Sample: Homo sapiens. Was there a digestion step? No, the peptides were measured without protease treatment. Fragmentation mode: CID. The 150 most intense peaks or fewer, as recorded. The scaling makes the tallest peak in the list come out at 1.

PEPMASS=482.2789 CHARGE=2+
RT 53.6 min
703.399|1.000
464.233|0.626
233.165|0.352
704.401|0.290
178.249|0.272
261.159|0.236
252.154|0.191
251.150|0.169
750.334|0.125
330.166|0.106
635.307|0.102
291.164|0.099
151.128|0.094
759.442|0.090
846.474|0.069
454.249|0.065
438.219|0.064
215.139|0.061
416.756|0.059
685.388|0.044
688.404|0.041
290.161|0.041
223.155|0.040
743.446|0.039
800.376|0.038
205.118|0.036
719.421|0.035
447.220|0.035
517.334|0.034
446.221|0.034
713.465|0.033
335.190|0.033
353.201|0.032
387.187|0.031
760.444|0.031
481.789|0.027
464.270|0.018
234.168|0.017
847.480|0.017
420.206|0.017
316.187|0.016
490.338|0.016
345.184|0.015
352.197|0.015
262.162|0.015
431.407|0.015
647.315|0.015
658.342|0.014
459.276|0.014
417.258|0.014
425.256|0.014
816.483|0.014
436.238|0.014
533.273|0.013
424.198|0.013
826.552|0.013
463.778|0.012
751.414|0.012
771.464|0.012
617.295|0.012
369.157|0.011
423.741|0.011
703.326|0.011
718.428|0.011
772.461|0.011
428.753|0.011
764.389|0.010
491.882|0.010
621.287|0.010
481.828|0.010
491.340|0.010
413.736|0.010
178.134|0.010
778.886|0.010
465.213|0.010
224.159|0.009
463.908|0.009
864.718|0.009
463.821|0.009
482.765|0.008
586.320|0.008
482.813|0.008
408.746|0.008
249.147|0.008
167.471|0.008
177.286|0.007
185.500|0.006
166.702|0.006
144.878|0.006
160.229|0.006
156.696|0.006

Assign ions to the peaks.
205.118 y2 +SV, 517.334 y5 +KIA, 703.399 y7 +GE, 816.483 y8 +L, 408.746 y8^2, 261.159 b2 +FL, 447.220 b4 +GE, 688.404 b6 +KI, 759.442 b7 +A, 846.474 b8 +S, 423.741 b8^2, 685.388 y7-H2O, 233.165 a2, 234.168 a2 isotope, 262.162 b2 isotope, 704.401 y7 isotope, 760.444 b7 isotope, 847.480 b8 isotope

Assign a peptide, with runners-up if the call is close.
FLGEKIASV
Confidence: high
Other candidates: nothing close

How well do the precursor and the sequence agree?
m/z calculated: 482.2791. Resulting error: -0.5 ppm.

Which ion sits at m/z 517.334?
The ion y5 gives the peak at m/z 517.334; it corresponds to the last 5 residues (KIASV), charge 1+.

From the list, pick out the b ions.
b2, b4, b6, b7 and b8.